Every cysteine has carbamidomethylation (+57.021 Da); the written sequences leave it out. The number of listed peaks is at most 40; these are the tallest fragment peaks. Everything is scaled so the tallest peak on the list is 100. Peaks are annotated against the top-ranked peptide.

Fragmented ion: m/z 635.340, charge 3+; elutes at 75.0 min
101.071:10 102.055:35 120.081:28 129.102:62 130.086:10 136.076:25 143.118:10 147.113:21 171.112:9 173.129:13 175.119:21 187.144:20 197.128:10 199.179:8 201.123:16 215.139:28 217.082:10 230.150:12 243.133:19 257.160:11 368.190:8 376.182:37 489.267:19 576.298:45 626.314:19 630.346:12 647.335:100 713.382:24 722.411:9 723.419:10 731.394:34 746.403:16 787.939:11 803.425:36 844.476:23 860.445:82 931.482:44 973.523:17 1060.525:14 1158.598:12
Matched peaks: y1 (147.11), y4 (376.18), y5 (489.27), y6 (576.30), y7 (647.34), y8 (746.40), y9 (803.43), y10 (860.45), y11 (931.48), y12 (1060.53), b2 (230.15), b6 (630.35), b7 (731.39), b8 (844.48), b9 (973.52), b12 (1158.60), y1-H2O (129.10), y1-NH3 (130.09), b7-H2O (713.38), internal VA-CO (143.12), internal VA (171.11), internal SL-CO (173.13), internal TL-CO (187.14), internal TL-H2O (197.13), internal SL (201.12), internal TL (215.14), internal SE (217.08), internal EL (243.13), imm. E (102.06)
Suggested sequence: TKSELATLEAGGVASLGGDK (confident)
Molecular formula: C80H138N22O31; Calculated monoisotopic mass: 1902.9898 Da; Bond coverage: 13 of 19; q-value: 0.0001; Protein's organism: Marchantia polymorpha

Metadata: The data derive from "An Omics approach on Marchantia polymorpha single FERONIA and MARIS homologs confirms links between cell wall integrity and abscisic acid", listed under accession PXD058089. The sample was taken from Marchantia polymorpha. Sample conditions: run type: fraction series; material: thallus with rhizoids; pooled conditions: Tak-1, Tak-2, Mpfer-1, Mpmri-1; extract: strong cation exchange fractionation; fraction: SCX fraction 7. The peptides come from proteins digested with trypsin. For these measurements the instrument was Q Exactive Plus and fragmentation was done by HCD.